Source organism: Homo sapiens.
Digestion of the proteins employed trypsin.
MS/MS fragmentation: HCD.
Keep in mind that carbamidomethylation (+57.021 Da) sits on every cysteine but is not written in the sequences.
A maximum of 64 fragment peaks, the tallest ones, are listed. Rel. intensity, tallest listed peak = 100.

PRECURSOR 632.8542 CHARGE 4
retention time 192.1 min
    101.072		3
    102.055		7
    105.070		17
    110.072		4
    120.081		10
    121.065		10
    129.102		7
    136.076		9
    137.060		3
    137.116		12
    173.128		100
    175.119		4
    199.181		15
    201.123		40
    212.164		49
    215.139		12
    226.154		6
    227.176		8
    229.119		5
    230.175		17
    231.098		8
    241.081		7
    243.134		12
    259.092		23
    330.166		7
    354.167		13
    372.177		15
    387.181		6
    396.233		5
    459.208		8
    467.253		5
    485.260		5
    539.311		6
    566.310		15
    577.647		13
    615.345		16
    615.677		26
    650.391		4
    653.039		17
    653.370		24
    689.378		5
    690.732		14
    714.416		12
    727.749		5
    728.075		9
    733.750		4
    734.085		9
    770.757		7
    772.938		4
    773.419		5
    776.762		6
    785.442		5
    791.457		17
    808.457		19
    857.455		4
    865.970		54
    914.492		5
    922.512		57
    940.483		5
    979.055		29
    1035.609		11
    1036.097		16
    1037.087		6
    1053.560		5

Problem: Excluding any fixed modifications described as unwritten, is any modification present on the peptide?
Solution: Modifications to report: none.

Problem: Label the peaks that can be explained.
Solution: 101.072 (imm(Q)), 102.055 (imm(E)), 120.081 (imm(F)), 173.128 (a2), 175.119 (y1), 199.181 (internal-LL-CO), 201.123 (b2), 215.139 (internal-LE-CO), 226.154 (internal-PK), 227.176 (internal-LL), 229.119 (internal-LD), 231.098 (internal-EE-CO), 241.081 (internal-EE-H2O), 243.134 (internal-LE), 259.092 (internal-EE), 330.166 (b3), 354.167 (internal-LEE-H2O), 372.177 (internal-LEE), 396.233 (y6(2+)), 459.208 (b4), 485.260 (internal-LEEL), 539.311 (y13(3+)), 566.310 (y4), 577.647 (y14(3+)), 615.345 (y15(3+)), 615.677 (y15(3+)+i), 653.039 (y16(3+)), 653.370 (y16(3+)+i), 690.732 (y17(3+)), 733.750 (y18(3+)), 734.085 (y18(3+)+i), 772.938 (y12(2+)), 776.762 (y19(3+)), 791.457 (y6), 808.457 (y13(2+)), 857.455 (y14-NH3(2+)), 865.970 (y14(2+)), 922.512 (y15(2+)), 979.055 (y16(2+))

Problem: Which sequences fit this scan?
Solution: SLEELLLDANQLRELPKPFFR
Chance of being right: 0.99

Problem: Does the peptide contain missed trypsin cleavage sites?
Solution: 1, on the C-terminal side of R13.

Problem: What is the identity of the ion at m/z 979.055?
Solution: The signal at m/z 979.055 corresponds to y16(2+), namely the last 16 residues (LLDANQLRELPKPFFR), charge 2+.

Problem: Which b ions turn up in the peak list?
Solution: b2, b3 and b4.